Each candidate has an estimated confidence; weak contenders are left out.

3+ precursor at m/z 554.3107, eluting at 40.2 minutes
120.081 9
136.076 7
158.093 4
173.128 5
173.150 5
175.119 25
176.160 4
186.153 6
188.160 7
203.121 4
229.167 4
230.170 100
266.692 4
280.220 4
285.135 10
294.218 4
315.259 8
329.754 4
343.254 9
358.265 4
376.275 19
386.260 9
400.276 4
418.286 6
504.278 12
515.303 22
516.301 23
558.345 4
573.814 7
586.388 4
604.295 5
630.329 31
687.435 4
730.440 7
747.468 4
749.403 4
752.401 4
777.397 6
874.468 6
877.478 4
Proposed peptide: [+229.1629]-LGN[+0.9840]DFHTNK[+229.1629]R [confident]
Monoisotopic mass: 1659.9098 Da
Mass error: +0.3 ppm
From protein: Small ribosomal subunit protein eS17 (Rps17, P63276)
Position in protein: 24-33
Species: Mus musculus
Order taken from the database: T7-N8
Peaks accounted for:
120.081 9 Imm-F
136.076 7 none
158.093 4 y1-NH3
173.128 5 none
173.150 5 none
175.119 25 y1
176.160 4 none
186.153 6 none
188.160 7 none
203.121 4 none
229.167 4 none
230.170 100 cleaved tag
266.692 4 y2^2+
280.220 4 none
285.135 10 none
294.218 4 none
315.259 8 a1
329.754 4 none
343.254 9 b1
358.265 4 none
376.275 19 none
386.260 9 none
400.276 4 b2
418.286 6 none
504.278 12 none
515.303 22 b3
516.301 23 y6^2+
558.345 4 none
573.814 7 y7^2+
586.388 4 none
604.295 5 none
630.329 31 b4
687.435 4 none
730.440 7 y4-NH3
747.468 4 y4
749.403 4 a5
752.401 4 none
777.397 6 b5
874.468 6 none
877.478 4 none

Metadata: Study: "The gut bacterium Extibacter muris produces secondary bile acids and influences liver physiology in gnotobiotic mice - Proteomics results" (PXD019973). The analysed material came from Mus musculus. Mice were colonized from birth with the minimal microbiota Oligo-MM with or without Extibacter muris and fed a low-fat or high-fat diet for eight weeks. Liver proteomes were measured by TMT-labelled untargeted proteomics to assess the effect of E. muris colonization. Sample details: material: liver. Digestion of the proteins employed trypsin. Instrument: Q Exactive HF.